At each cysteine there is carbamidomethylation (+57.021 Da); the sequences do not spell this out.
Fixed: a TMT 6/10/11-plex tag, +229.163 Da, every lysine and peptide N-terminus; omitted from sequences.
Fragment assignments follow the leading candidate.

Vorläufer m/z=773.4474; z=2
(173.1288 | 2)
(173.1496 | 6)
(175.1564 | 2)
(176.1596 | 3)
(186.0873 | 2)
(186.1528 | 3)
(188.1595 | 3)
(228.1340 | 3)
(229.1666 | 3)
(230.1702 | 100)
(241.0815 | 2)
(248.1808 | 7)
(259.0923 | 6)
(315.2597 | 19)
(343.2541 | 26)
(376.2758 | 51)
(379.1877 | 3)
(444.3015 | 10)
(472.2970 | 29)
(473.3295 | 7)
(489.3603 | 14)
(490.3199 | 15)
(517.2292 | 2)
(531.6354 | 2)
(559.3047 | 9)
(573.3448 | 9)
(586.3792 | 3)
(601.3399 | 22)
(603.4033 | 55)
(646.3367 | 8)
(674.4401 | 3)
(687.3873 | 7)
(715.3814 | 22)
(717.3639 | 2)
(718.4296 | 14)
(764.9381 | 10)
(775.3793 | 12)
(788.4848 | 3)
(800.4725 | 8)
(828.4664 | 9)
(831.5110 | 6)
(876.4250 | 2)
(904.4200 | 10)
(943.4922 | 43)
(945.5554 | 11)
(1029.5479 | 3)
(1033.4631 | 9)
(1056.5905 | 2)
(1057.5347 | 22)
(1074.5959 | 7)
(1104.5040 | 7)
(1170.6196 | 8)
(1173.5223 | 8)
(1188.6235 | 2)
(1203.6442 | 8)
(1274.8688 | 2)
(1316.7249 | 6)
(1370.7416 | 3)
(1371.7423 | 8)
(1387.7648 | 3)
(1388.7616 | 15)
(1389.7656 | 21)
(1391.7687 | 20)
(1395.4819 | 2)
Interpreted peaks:
  376.2758 y1
  489.3603 y2
  603.4033 y3
  718.4296 y4
  831.5110 y5
  945.5554 y6
  1074.5959 y7
  1203.6442 y8
  343.2541 b1
  472.2970 b2
  601.3399 b3
  715.3814 b4
  828.4664 b5
  943.4922 b6
  1057.5347 b7
  1170.6196 b8
  586.3792 y3-NH3
  1056.5905 y7-H2O
  315.2597 a1
  444.3015 a2
  573.3448 a3
  687.3873 a4
  800.4725 a5
  1029.5479 a7
  764.9381 prec-NH3(2+)
  228.1340 internal NI
  241.0815 internal EE-H2O
  259.0923 internal EE
  230.1702 cleaved tag
Top candidate: LEENIDNIK (confident, 99%)
From protein: DNA repair protein RAD50 (RAD50, Q92878); Location: 1060-1068; Precursor neutral mass: 1544.880 Da

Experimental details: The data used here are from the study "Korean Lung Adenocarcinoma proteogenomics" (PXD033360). The material is from Homo sapiens. Recorded for this sample: material: lung tissue; clinical group: never-smoker lung adenocarcinoma without EGFR or ALK alteration; extract: tryptic peptides, high-pH reversed-phase fraction, global proteome; fraction: 4. The peptides come from proteins digested with trypsin. Precursors were fragmented using HCD; instrument: Q Exactive.